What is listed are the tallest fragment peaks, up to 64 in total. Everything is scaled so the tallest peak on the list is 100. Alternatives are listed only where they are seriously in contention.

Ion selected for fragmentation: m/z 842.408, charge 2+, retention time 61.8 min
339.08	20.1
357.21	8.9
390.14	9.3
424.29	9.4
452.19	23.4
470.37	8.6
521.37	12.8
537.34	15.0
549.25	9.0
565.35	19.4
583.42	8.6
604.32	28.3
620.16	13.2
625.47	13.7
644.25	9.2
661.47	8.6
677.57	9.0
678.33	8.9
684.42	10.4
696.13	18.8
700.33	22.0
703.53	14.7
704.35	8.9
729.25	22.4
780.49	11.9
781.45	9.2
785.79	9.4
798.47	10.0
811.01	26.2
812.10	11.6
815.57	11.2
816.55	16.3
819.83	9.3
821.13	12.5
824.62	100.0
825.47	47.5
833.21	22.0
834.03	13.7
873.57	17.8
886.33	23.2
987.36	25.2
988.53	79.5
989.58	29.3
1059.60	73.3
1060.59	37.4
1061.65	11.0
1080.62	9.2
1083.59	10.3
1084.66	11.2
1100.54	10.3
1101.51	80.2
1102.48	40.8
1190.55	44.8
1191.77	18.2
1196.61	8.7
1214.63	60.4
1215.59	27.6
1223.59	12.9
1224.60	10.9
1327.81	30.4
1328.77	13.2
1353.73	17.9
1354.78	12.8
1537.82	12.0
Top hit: MGAAYMAN[+0.9840]GLVTLAGSR - 0.90; or EQVIINTWYGGEM[+15.9949]K - 0.05
Different peptides fit this precursor.
PTMs: deamidation on N8
Formula: C71H118N20O23S2
Theoretical neutral mass: 1682.8120 Da
Share of listed intensity explained: 34%
Taxon: Butyrivibrio fibrisolvens
Residues the ladder does not order: M1-A4, T12-L13, A14-R17
Explained peaks, taking the likeliest candidate: 988.53 y10; 1059.60 y11; 1190.55 y12; 1060.59 y11 iso1; 989.58 y10 iso1; 604.32 y6; 833.21 precursor-H2O++; 696.13 b7; 1353.73 y13; 873.57 y9; 816.55 y8; 703.53 y7; 625.47 b6; 1354.78 y13 iso1; 798.47 y8-H2O; 390.14 y4; 1080.62 b11; 677.57 y13++; 704.35 y7 iso1

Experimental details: Recorded for this sample: medium: YCFA medium. Proteins were cut into peptides with trypsin. MS/MS fragmentation: CID. MS2 resolution: low (0.5 m/z tolerance).